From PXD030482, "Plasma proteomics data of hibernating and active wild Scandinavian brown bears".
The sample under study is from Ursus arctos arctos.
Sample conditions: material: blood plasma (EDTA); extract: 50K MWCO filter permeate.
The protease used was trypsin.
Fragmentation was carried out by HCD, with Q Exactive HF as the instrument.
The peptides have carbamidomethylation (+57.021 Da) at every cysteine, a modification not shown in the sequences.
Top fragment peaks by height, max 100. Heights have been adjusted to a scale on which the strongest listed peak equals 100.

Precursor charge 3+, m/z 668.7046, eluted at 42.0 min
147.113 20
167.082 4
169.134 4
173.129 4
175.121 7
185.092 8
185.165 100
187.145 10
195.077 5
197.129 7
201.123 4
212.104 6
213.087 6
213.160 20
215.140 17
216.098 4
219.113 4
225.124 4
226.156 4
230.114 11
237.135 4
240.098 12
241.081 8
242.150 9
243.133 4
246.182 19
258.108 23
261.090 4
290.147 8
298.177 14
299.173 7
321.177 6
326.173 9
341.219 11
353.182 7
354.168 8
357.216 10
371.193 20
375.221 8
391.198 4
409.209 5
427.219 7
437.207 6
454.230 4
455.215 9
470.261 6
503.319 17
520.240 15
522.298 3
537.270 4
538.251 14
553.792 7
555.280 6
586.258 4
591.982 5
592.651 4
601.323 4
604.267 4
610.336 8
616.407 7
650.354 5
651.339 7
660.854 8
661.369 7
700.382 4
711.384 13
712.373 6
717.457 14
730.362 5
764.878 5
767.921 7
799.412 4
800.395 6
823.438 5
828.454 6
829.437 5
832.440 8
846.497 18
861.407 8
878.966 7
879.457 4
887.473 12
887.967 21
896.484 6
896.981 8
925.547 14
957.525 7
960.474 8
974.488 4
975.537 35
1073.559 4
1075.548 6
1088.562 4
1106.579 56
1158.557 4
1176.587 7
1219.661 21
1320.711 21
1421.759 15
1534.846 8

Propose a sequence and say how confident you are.
VIQELTTLMEETLKEVK (near certain)

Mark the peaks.
y1 (147.113), a2 (185.165), int. LT-CO (187.145), int. LT-H2O (197.129), b2 (213.160), int. LT (215.140), int. EL-H2O (225.124), int. QE-CO (230.114), int. QE-H2O (240.098), int. IQ (242.150), int. EL (243.133), y2 (246.182), int. QE (258.108), int. ME (261.090), b3 (341.219), int. IQE-H2O (353.182), y3-H2O (357.216), int. IQE (371.193), y3 (375.221), b4 (470.261), y4 (503.319), y9²⁺ (553.792), y10-H2O²⁺ (601.323), y10²⁺ (610.336), y5 (616.407), y11²⁺ (660.854), y12²⁺ (711.384), y6 (717.457), y13²⁺ (767.921), y14-H2O²⁺ (823.438), y14²⁺ (832.440), y7 (846.497), y15-H2O²⁺ (887.473), y15-NH3²⁺ (887.967), y15²⁺ (896.484), y15²⁺ iso1 (896.981), y8-H2O (957.525), y8 (975.537), y9-H2O (1088.562), y9 (1106.579), y10 (1219.661), y11 (1320.711), y12 (1421.759), y13 (1534.846)

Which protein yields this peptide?
Apolipoprotein E (APOE, A0A452SDY7, Ursus americanus), residues 80 to 96; the same sequence is also encoded elsewhere (other genes: 1).